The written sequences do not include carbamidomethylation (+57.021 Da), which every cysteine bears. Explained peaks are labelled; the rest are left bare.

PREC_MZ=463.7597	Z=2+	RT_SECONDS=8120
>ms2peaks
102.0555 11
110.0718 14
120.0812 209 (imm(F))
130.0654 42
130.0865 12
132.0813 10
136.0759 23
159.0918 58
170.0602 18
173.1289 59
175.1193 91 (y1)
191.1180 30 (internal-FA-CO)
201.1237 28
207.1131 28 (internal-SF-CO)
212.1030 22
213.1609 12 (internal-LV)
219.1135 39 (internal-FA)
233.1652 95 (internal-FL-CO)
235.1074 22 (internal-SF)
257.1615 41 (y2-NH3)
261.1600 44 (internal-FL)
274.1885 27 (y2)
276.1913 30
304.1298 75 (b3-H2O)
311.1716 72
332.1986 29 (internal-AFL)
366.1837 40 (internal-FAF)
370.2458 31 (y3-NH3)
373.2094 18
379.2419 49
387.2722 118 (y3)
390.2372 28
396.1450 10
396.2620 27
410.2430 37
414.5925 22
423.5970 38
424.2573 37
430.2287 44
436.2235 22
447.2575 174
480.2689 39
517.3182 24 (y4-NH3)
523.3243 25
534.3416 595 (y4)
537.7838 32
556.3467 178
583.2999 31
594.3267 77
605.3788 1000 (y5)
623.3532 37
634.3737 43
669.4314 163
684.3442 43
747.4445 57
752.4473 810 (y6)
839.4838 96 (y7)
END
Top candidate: SSFAFLVR (99%)
Modified residues: none
Formula: C44H67N11O11
Theoretical neutral mass: 925.5022 Da
Mass error: +2.9 ppm
Share of listed intensity explained: 68%
Bonds covered: 7 of 7
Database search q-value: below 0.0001
Source protein: Putative thioredoxin (BN1205_037780, A0A0F7V616)
Location: 255-262
Species: Toxoplasma gondii
Measured neutral mass: 925.505 Da
Order taken from the database: none

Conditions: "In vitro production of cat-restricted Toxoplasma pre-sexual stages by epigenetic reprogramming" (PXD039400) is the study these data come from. Species in the dataset: Homo sapiens and Toxoplasma gondii RH. Experimental condition: strain: RH AP2XII-1 mAID / AP2XI-2 mAID; material: infected human foreskin fibroblast cells; genotype: AP2XII-1 and AP2XI-2 conditional double knockdown (auxin-inducible degron); treatment: indole-3-acetic acid (AP2 depletion); time: 48 h; medium: DMEM with 10% fetal bovine serum. The proteins had been digested by trypsin. Instrument of acquisition: Q Exactive HF.